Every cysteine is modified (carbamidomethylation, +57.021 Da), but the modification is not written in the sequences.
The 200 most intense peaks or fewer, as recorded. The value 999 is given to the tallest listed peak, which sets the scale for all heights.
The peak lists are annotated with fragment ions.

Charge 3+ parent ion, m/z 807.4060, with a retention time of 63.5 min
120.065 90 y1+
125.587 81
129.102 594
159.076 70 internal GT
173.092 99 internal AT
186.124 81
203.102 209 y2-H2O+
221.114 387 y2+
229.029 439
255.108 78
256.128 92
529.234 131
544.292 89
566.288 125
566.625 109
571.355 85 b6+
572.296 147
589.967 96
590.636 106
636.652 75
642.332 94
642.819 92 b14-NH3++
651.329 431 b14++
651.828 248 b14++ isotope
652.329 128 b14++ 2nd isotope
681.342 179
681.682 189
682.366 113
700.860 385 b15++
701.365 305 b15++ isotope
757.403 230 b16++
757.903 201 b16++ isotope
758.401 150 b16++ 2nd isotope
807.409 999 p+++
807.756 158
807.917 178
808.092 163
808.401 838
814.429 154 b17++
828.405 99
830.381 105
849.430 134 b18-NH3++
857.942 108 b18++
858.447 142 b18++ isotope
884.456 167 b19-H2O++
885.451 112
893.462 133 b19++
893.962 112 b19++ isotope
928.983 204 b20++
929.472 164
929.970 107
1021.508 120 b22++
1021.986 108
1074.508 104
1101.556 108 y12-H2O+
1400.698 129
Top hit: KVGGTKPAGGDFGEVLNSAANASATT (0.90)
Theoretical neutral mass: 2419.1979 Da
Precursor mass error: -0.7 ppm
Intensity explained: 52%
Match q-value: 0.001
Organism: Homo sapiens
Precursor neutral mass: 2419.196 Da
Specificity: one end was not made by the enzyme
Residues the ladder does not order: K1-K6, P7-E14, N21-A22, S23-A24

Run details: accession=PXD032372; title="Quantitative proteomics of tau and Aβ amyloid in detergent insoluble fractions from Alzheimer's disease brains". This sample is of Homo sapiens origin. Sample conditions: material: frontal cortex; clinical group: Alzheimer's disease. Enzyme used for proteolysis: Lys-N. Instrument used: Orbitrap Eclipse. Fragmentation used: HCD.